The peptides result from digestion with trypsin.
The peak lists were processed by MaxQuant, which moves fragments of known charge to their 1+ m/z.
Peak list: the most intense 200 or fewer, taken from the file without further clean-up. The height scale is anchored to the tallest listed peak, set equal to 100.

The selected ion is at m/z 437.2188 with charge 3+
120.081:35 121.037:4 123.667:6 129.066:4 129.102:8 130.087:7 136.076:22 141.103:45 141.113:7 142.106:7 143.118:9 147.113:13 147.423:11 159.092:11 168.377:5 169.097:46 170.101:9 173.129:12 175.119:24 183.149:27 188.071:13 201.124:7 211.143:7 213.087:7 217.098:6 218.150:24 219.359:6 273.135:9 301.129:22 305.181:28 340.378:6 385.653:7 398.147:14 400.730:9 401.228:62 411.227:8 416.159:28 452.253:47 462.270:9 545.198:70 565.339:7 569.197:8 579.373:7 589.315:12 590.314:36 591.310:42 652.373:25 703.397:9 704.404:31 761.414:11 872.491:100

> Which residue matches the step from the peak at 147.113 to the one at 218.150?
Between the peaks lies a gap of 71.037, matching alanine (A), for which the residue mass is 71.037.

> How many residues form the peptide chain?
Peptide length = 11 residues.

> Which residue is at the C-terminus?
The residue is lysine (K).

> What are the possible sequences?
HYDEISIFSAK
Confidence in the match: high

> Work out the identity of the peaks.
ion	m/z
y1	147.113
y2	218.150
y3	305.181
y4	452.253
y5	565.339
y6	652.373
b2	301.129
b3	416.159
b4	545.198
y1-H2O	129.102
y1-NH3	130.087
y2-NH3	201.124
b3-H2O	398.147
a2	273.135
immonium F	120.081
immonium Y	136.076

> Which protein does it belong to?
phosphoinositide 5-phosphatase (LOC113497272, A0A7E5VW39, Trichoplusia ni), residues 365 to 375.

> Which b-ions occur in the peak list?
b2, b3 and b4.

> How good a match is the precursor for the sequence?
With a calculated m/z of 437.2189, the error comes to -0.3 ppm.

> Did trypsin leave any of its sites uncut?
No.